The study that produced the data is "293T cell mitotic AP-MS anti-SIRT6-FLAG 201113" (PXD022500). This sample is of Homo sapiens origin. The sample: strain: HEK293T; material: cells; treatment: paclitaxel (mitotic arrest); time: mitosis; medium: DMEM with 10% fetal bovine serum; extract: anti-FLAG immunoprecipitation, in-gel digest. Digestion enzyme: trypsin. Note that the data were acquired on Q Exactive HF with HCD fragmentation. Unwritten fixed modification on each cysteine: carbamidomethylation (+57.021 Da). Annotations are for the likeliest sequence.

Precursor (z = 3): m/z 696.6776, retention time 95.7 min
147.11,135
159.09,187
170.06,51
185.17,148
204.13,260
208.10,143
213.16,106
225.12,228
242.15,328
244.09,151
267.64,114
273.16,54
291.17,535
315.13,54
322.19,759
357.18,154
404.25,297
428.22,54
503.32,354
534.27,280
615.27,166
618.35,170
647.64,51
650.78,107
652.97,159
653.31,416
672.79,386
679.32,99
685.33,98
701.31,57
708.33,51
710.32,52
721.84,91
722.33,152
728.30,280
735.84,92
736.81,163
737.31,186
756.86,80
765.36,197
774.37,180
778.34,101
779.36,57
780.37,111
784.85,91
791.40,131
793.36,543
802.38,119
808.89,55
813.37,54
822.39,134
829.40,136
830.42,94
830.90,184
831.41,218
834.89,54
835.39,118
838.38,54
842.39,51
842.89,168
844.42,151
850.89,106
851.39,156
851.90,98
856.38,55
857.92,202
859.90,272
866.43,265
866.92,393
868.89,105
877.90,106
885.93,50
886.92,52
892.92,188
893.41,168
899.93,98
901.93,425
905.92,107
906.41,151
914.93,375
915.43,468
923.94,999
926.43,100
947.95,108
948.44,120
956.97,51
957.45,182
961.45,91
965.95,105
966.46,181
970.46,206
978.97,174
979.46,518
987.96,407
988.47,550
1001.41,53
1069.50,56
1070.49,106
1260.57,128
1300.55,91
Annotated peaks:
m/z 147.11: y1 +K
m/z 204.13: y2 +G
m/z 291.17: y3 +S
m/z 404.25: y4 +L
m/z 503.32: y5 +V
m/z 618.35: y6 +D
m/z 1260.57: y11
m/z 774.37: y14^2 +STV
m/z 830.90: y15^2 +L
m/z 866.43: y16^2 +A
m/z 923.94: y17^2 +D
m/z 987.96: y18^2 +Q
m/z 242.15: b2 +IQ
m/z 357.18: b3 +D
m/z 428.22: b4 +A
m/z 273.16: y3-H2O
m/z 1001.41: y9-H2O
m/z 721.84: y13-H2O^2
m/z 722.33: y13-NH3^2
m/z 765.36: y14-H2O^2
m/z 822.39: y15-NH3^2
m/z 857.92: y16-NH3^2
m/z 914.93: y17-H2O^2
m/z 915.43: y17-NH3^2
m/z 978.97: y18-H2O^2
m/z 979.46: y18-NH3^2
m/z 225.12: b2-NH3
m/z 315.13: QDA internal
m/z 831.41: y15^2 isotope
m/z 866.92: y16^2 isotope
m/z 988.47: y18^2 isotope
Best match: IQDALSTVLQYAEDVLSGK plus a calcium ion in place of two protons (+37.947 Da), site not determined, 90%
From protein: Eukaryotic translation initiation factor 3 subunit F (EIF3F, O00303)
Protein positions: 279-297
Taxon: Homo sapiens
Precursor neutral mass: 2087.011 Da